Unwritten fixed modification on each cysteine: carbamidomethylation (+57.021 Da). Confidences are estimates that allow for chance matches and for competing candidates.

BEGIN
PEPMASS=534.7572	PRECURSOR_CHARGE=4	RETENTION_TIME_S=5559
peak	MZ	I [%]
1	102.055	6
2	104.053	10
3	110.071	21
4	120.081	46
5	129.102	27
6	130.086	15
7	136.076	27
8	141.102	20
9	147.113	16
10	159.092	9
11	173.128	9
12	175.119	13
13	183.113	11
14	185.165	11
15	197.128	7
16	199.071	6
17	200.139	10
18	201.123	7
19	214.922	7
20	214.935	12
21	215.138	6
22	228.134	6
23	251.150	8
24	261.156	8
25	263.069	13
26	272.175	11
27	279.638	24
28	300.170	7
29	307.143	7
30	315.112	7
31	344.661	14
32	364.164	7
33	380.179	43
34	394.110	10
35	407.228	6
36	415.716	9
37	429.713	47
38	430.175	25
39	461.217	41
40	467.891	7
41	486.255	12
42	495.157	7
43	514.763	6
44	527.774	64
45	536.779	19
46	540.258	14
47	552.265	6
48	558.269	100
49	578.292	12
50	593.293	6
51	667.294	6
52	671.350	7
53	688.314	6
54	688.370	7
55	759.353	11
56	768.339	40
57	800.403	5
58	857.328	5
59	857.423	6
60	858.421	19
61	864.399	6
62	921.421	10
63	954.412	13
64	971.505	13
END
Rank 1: HGLNHEAVITMM(ox)DLPPGCK [toss-up, 55%] / HGLNHEAVITM(ox)MDLPPGCK [toss-up, 45%]
Fragment annotation under the best match:
- y1, 147.113
- y2, 307.143
- y3, 364.164
- y4, 461.217
- y5, 558.269
- y5^2, 279.638
- y6, 671.350
- b6, 688.314
- b6^2, 344.661
- b7, 759.353
- b7^2, 380.179
- b8, 858.421
- b8^2, 429.713
- b9, 971.505
- b9^2, 486.255
- b10^2, 536.779
- y1-H2O, 129.102
- y1-NH3, 130.086
- b10-H2O^2, 527.774
- b11-H2O^2, 593.293
- int. IT-H2O, 197.128
- int. LN-CO, 200.139
- int. IT, 215.138
- int. LN, 228.134
- int. M(ox)D, 263.069
- int. PGC, 315.112
- int. MM(ox)D, 394.110
- int. TMM(ox)D, 495.157
- imm E, 102.055
- imm M, 104.053
- imm H, 110.071

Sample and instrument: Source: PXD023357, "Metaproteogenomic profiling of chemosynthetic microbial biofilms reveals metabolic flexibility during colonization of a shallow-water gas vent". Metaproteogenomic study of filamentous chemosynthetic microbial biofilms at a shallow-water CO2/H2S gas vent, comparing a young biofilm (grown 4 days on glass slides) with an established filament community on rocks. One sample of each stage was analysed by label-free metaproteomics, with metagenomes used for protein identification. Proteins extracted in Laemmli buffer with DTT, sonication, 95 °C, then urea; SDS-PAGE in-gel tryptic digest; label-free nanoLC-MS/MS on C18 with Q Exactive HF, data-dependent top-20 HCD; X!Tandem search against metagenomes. Sample details: organism: microbial mat metagenome (Epsilon- and Gammaproteobacteria); material: filamentous microbial biofilm; setting: shallow-water marine gas vent, about 3 m depth; extract: total protein, Laemmli buffer and urea, in-gel trypsin digest; method: label-free nanoLC-MS/MS, C18, Q Exactive HF, data-dependent acquisition. Digested with trypsin.